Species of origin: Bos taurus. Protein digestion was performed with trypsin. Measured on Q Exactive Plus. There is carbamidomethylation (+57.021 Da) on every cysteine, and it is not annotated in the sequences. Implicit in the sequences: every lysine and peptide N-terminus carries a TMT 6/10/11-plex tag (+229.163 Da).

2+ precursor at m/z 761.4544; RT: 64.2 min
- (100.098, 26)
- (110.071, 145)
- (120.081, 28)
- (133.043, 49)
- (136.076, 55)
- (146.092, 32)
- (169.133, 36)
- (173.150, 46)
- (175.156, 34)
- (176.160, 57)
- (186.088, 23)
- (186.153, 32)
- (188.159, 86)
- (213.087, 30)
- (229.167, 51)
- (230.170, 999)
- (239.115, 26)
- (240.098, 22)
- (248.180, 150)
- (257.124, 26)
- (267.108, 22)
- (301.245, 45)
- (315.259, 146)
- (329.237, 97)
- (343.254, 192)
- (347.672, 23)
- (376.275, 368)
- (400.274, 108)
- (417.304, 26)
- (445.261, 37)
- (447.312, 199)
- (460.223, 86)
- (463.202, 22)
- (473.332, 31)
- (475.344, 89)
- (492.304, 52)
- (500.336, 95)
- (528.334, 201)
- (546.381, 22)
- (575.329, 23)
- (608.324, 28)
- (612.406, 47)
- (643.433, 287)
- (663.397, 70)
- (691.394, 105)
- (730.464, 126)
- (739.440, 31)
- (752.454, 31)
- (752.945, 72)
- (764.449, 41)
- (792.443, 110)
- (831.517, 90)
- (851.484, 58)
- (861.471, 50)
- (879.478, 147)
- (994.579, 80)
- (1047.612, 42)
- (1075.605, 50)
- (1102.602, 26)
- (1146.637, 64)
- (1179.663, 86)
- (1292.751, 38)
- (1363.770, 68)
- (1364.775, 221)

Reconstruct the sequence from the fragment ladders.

Precursor record: m/z 761.4544 | charge 2+ | neutral mass 1520.894 Da.

Beginning at water plus a proton (19.018), read the y ions from the C-terminus:
y1 376.275: +357.257 = K(+229.16)
y2 447.312: +71.037 = A
y3 546.381: +99.069 = V
y4 643.433: +97.052 = P
y5 730.464: +87.031 = S
y6 831.517: +101.053 = T
y7 994.579: +163.062 = Y
y9 1179.663: +185.084 = tentatively A + N, or G + Q, order unknown
The gap from the last y ion to the whole peptide (MH+) is 342.24, which corresponds to L/I with the terminal +229.16

b series (read from the N-terminus; start 1.007, a proton):
b1 343.254: +342.247 = L/I with the terminal +229.16
b2 400.274: +57.020 = G
b3 528.334: +128.060 = Q
b4 691.394: +163.060 = Y
b5 792.443: +101.049 = T
b6 879.478: +87.035 = S
b8 1075.605: +196.127 = tentatively P + V, order unknown
b9 1146.637: +71.032 = A
Remaining mass between the last b ion and MH+ - H2O: 357.25 = K(+229.16)

Record: peptide LGQYTSPVAK, matched; mass 1520.897 Da, calculated. The masses do not tell L from I, so that choice is not read from the ladders.

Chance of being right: 0.99
Peaks accounted for: 136.076 (imm. Y), 186.088 (GQ internal), 230.170 (intact tag), 315.259 (a1), 343.254 (b1), 376.275 (y1), 400.274 (b2), 447.312 (y2), 500.336 (a3), 528.334 (b3), 546.381 (y3), 643.433 (y4), 663.397 (a4), 691.394 (b4), 730.464 (y5), 752.454 (prec-H2O++), 752.945 (prec-NH3++), 764.449 (a5), 792.443 (b5), 831.517 (y6), 851.484 (a6), 861.471 (b6-H2O), 879.478 (b6), 994.579 (y7), 1075.605 (b8), 1146.637 (b9), 1179.663 (y9)